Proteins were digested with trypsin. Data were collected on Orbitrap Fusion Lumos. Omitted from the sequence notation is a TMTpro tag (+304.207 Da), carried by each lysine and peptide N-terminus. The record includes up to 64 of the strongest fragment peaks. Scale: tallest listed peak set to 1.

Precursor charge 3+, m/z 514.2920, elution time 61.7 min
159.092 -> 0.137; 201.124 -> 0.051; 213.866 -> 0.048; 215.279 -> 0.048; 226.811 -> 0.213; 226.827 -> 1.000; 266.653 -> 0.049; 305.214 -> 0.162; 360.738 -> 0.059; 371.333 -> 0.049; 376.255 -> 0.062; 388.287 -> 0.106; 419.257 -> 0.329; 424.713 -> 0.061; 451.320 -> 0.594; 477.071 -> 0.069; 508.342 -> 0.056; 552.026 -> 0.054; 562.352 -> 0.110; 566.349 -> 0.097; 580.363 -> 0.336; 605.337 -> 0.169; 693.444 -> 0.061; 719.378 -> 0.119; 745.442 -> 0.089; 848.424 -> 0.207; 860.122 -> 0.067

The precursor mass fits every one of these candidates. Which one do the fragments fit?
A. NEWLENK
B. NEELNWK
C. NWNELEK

C; NWNELEK.

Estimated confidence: firm, 99%
Fragment ions: 451.320 = y1, 580.363 = y2, 419.257 = b1, 848.424 = b4, 605.337 = b2, 305.214 = cleaved tag, 159.092 = imm. W, 719.378 = b3, 562.352 = y2-18, 693.444 = y3